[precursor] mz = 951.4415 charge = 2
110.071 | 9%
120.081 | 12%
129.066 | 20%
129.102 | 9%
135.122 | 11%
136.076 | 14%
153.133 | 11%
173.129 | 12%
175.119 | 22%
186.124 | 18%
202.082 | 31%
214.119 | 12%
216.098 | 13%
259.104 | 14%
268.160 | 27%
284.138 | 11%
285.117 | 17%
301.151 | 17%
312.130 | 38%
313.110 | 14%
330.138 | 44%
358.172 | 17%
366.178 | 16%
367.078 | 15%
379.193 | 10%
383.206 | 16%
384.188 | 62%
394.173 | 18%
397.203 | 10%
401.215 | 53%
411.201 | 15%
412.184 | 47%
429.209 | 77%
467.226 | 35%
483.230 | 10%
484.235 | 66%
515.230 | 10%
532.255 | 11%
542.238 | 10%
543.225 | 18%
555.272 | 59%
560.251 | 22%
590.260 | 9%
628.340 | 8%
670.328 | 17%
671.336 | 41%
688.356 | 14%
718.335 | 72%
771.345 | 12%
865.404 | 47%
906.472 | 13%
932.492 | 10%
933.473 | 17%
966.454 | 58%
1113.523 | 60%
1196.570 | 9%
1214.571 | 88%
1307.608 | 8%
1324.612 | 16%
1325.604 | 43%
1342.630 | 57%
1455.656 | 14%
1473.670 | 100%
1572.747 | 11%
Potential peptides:
#1 AGSNVMQTFTFYASEDK(+6.02) (prob. 99%)
Calculated mass: 1900.8609 Da; Share of listed intensity explained: 75%; Bond coverage: 15 of 16; Order taken from the database: A1-G2
Fragment ions:
* 1473.670 = y12
* 1214.571 = y10
* 429.209 = b5
* 718.335 = y6
* 484.235 = y4
* 1113.523 = y9
* 555.272 = y5
* 966.454 = y8
* 1342.630 = y11
* 401.215 = a5
* 412.184 = b5-NH3
* 865.404 = y7
* 330.138 = b4
* 1325.604 = y11-NH3
* 312.130 = b4-H2O
* 202.082 = int SN
* 268.160 = y2
* 560.251 = b6
* 129.066 = b2
* 543.225 = b6-NH3
* 186.124 = int NV-CO
* 301.151 = int SNV
* 358.172 = int GSNV
* 1324.612 = y11-H2O
* 411.201 = b5-H2O
* 1455.656 = y12-H2O
* 136.076 = Imm-Y
* 259.104 = int GSN
* 216.098 = b3
* 214.119 = int NV
* 771.345 = b8-H2O
* 120.081 = Imm-F
* 153.133 = y1
* 1572.747 = y13
* 135.122 = y1-H2O
* 532.255 = a6
* 542.238 = b6-H2O
* 397.203 = y3
* 379.193 = y3-H2O

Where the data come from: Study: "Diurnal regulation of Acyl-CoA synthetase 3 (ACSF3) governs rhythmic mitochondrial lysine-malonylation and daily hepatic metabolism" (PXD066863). Sample origin: Mus musculus. The study asks how the mitochondrial enzyme ACSF3 drives daily rhythms of protein lysine malonylation and hepatic metabolism. Livers from control shRNA and Acsf3 knockdown mice were collected around the clock, spiked with a common heavy SILAC liver reference, and malonylated peptides were enriched and quantified. Recorded for this sample: material: liver; genotype: Acsf3 knockdown (sh-Acsf3); time: 21 hour; extract: anti-malonyl-lysine antibody enrichment; spike-in: heavy SILAC liver reference mix. Digested with trypsin. Peptides were fragmented with HCD and the spectra were recorded on Orbitrap Exploris 480.